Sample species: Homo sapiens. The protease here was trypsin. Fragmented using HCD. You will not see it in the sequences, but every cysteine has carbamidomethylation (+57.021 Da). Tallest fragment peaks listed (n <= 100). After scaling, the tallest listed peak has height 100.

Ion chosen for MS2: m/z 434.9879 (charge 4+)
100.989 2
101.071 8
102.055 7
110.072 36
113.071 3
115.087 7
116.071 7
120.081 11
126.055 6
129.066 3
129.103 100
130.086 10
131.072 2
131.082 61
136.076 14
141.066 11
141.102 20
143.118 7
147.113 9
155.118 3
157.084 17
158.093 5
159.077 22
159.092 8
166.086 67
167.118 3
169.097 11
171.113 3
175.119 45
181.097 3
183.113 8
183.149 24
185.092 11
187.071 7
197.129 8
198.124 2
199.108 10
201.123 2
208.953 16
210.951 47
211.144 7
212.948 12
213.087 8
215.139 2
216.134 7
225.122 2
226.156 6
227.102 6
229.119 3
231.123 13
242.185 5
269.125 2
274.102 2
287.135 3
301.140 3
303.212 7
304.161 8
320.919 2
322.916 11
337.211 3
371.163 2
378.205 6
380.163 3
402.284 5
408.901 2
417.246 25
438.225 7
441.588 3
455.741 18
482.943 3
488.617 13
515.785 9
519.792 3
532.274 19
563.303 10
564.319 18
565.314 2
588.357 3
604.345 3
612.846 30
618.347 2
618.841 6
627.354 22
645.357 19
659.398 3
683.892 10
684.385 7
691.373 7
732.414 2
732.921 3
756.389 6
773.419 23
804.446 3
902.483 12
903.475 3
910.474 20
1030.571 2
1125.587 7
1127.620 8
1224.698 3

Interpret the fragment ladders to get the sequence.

A neutral mass of 1735.922 Da follows from the precursor at m/z 434.9879 with charge 4+.

y ladder, read from the C-terminal end, beginning with water plus a proton (19.018):
y1 175.119: +156.101 = R
y2 304.161: +129.042 = E
y3 417.246: +113.085 = L/I
y4 532.274: +115.028 = D
y5 645.357: +113.083 = L/I
y6 773.419: +128.062 = Q
y7 910.474: +137.055 = H
y9 1125.587: +215.113 = a gap that fits K + S (order open)
Interval from the last y ion to the full peptide (MH+): 611.34 = an open gap

The b series is read from the N-terminus and starts from a proton (1.007):
b2 159.077: +158.070 = a gap that fits A + S, or G + T (order open)
b3 274.102: +115.025 = D
b4 371.163: +97.061 = P

Across the two ladders, b 371.163 to the complement of y 1125.587: 241.19 = a gap that fits K + L/I (order open)

From these steps alone: {158.070}DP{241.19}{215.113}HQLDLER. Any L could be I.

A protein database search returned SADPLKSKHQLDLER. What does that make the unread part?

Gap 158.070 -> SA (158.069)
Gap 241.19 -> LK (241.179)
Gap 215.113 -> SK (215.127)
The peptide's calculated mass is 1735.922 Da.

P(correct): 99%
Marked peaks: 101.07 = imm Q, 102.06 = imm E, 110.07 = imm H, 131.08 = a2, 141.07 = b2-H2O, 158.09 = y1-NH3, 159.08 = b2, 175.12 = y1, 274.10 = b3, 287.14 = y2-NH3, 304.16 = y2, 371.16 = b4, 378.21 = y6-H2O++, 417.25 = y3, 455.74 = y7++, 488.62 = y12+++, 519.79 = y8++, 532.27 = y4, 563.30 = y9++, 618.35 = y10-H2O++, 618.84 = y10-NH3++, 627.35 = y10++, 645.36 = y5, 683.89 = y11++, 732.41 = y12++, 732.92 = y12++ isotope, 756.39 = y6-NH3, 773.42 = y6, 910.47 = y7, 1125.59 = y9